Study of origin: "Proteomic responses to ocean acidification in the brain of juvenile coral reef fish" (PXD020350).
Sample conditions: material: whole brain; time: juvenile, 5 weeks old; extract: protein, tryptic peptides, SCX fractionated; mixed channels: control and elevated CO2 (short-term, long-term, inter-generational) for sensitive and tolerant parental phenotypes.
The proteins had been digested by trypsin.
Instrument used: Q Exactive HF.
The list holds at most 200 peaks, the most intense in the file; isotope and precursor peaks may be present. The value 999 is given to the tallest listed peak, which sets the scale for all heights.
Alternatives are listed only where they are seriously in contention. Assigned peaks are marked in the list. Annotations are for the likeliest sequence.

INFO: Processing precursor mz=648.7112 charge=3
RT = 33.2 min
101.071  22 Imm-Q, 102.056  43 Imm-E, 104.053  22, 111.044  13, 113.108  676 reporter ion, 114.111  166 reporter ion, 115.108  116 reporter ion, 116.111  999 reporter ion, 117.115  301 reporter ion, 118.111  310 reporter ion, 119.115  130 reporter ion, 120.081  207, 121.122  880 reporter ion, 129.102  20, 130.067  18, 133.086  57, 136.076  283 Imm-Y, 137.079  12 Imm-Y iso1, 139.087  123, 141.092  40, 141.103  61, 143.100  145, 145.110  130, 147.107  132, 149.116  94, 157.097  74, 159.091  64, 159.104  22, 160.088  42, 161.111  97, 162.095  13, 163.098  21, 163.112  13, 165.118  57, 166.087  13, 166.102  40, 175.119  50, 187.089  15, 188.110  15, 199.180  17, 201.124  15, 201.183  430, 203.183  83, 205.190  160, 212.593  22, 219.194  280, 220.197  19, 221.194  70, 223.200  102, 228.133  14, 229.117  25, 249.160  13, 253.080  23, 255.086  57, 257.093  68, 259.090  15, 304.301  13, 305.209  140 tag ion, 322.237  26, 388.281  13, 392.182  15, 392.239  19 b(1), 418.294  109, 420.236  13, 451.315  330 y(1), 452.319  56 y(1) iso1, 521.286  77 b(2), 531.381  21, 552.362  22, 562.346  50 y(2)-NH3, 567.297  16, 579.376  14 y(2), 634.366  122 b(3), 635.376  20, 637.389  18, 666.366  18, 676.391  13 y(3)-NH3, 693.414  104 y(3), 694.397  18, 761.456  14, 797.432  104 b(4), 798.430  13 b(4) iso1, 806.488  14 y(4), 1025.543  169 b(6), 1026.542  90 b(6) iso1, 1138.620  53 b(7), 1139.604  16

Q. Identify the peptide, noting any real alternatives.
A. (itraq8)-SELYLDLINQK(itraq8) 0.99

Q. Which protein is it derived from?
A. Regulator of G-protein signaling 3 (A0A3Q1G475), residues 542 to 552; it is shared, with other genes numbering 3.

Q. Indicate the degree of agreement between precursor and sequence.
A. The calculated m/z equals 648.7136; accordingly, the error equals -3.7 ppm.

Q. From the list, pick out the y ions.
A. y1, y2, y3 and y4.